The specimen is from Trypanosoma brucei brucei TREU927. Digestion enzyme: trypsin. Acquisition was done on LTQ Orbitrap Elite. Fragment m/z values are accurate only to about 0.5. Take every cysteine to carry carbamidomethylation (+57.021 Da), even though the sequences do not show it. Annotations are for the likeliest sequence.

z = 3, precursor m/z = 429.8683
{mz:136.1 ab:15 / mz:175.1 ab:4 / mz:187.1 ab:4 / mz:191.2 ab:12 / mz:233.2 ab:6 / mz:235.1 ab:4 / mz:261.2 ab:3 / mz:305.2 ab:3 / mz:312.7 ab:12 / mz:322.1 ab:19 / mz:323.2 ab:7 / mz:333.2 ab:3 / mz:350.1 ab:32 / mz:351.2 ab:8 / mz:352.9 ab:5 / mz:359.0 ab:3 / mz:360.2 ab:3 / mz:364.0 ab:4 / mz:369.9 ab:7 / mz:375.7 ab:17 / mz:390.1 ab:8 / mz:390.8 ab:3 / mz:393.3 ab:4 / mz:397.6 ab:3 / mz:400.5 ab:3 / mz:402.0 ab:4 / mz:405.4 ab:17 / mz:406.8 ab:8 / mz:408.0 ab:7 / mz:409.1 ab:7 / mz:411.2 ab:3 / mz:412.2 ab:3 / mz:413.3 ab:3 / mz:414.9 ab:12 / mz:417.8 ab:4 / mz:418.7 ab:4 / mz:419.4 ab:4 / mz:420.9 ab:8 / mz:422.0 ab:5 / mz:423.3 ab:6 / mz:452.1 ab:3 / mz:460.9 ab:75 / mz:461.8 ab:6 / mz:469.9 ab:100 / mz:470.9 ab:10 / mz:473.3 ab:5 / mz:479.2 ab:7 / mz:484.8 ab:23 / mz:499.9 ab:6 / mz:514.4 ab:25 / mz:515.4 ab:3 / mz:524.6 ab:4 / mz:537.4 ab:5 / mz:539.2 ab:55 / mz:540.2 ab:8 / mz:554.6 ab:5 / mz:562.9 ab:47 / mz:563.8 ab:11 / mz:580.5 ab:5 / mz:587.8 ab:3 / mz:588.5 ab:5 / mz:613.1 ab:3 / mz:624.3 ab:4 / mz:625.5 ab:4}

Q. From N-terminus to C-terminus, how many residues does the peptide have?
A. Length: 10 residues.

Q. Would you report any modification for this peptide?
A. No reportable modification.

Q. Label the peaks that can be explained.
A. 136.1 -> imm Y, 312.7 -> y(5)^2, 322.1 -> a(2), 350.1 -> b(2), 351.2 -> b(2) iso1, 375.7 -> y(9)^3, 390.1 -> y(3), 405.4 -> y(7)^2, 469.9 -> y(8)^2, 479.2 -> b(3), 562.9 -> y(9)^2, 624.3 -> y(5)

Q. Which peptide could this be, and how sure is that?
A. YWEANPHWGK (99%)

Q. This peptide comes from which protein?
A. NADH dehydrogenase [ubiquinone] flavoprotein 1, mitochondrial (Tb05.29K2.470, Q57VW8), residues 454 to 463; number of other genes with the same peptide: 1.

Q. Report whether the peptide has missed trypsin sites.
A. There are none.